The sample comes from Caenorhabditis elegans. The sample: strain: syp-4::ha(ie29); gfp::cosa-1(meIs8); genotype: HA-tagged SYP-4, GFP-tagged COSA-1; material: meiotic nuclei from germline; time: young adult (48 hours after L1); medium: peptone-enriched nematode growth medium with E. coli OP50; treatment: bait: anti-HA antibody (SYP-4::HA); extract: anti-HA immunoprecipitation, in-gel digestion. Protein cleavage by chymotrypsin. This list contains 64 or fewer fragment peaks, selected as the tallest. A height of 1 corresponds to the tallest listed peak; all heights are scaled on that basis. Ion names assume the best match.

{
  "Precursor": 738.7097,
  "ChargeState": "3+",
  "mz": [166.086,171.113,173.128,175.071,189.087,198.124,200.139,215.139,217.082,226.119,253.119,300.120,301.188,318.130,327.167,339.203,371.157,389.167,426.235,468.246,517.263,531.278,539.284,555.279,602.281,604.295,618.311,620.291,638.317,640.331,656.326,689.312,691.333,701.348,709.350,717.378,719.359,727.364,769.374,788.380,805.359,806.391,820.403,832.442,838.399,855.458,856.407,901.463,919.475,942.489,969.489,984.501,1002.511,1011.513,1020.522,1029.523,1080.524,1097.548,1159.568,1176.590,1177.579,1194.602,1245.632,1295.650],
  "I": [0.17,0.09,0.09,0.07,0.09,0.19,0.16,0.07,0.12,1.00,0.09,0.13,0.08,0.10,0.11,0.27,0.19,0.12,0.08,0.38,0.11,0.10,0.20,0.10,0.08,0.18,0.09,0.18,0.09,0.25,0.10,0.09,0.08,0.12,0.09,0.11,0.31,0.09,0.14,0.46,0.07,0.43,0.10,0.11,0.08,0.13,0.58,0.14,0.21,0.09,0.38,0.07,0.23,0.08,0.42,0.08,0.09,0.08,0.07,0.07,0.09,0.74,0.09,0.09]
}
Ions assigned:
166.086,y1
175.071,internal SS
189.087,b2
198.124,internal PQ-CO
200.139,internal AK
215.139,internal IT
217.082,internal SE
226.119,internal PQ
253.119,y2
300.120,internal SET-H2O
301.188,internal TAK
318.130,internal SET
327.167,internal TPQ
339.203,internal PQI
389.167,internal SETA
426.235,internal PQIS
468.246,y4
539.284,y5
555.279,internal PQISE
602.281,b6-H2O
620.291,b6
640.331,y6
656.326,internal PQISET
701.348,b7-H2O
719.359,b7
769.374,y7
788.380,b8-H2O
806.391,b8
838.399,y8-H2O
856.407,y8
901.463,b9-H2O
919.475,b9
969.489,y9
1002.511,b10-H2O
1020.522,b10
1080.524,y10-NH3
1097.548,y10
1176.590,y11-H2O
1177.579,y11-NH3
1194.602,y11
1245.632,b12
1295.650,y12
First choice: TSKSSEVSITPQISETAKSSF
Certainty: almost certain, 99%
Runners-up: none close
Calculated monoisotopic mass: 2213.1063 Da
Mass error: +0.4 ppm
Explained intensity: 80%
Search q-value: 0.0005
Protein's organism: Caenorhabditis elegans